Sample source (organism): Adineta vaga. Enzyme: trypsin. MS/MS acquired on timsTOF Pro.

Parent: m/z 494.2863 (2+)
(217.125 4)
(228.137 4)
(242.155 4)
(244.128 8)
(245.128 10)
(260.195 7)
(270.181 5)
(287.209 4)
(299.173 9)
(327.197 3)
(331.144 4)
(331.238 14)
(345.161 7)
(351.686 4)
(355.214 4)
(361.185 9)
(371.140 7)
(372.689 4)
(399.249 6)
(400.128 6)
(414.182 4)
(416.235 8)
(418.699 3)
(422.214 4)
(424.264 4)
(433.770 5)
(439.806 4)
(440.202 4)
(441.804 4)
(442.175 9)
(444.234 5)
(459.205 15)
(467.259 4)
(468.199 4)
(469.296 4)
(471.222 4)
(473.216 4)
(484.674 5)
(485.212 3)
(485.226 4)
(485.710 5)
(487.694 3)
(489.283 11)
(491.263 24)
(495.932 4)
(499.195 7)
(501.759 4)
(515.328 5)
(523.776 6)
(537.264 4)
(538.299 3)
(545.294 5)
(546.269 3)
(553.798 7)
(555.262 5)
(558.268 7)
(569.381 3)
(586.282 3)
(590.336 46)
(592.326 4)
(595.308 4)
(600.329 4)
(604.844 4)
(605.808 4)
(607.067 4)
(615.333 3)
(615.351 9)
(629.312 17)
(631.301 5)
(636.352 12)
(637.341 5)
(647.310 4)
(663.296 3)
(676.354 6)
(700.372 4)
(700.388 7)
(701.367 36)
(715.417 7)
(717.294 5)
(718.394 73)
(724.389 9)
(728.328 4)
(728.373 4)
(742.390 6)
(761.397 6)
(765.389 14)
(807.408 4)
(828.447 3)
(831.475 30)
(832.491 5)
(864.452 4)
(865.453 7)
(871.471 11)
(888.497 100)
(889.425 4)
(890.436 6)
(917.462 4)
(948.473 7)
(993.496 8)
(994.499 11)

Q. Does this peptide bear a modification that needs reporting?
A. Yes. Mods: carbamidomethylation on C6.

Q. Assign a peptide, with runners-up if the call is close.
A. {"VGLQVC[+57.0215]AIK": 0.99}

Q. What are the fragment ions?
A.
y2	260.195
b3	270.181
int(GLQ)	299.173
int(VC[+57.0215]A)	331.144
y3	331.238
int(C[+57.0215]AI)	345.161
y7^2+	416.235
int(QVC[+57.0215]A)	459.205
y4	491.263
y5	590.336
y6-NH3	701.367
y6	718.394
b7	728.373
y7	831.475
y8-NH3	871.471
y8	888.497
Likely also present: KPFIEVEFKGER, 3+, precursor 493.60. Ions: y3 361.185, b5 615.351, y6 765.389, y7 864.452, y8 993.496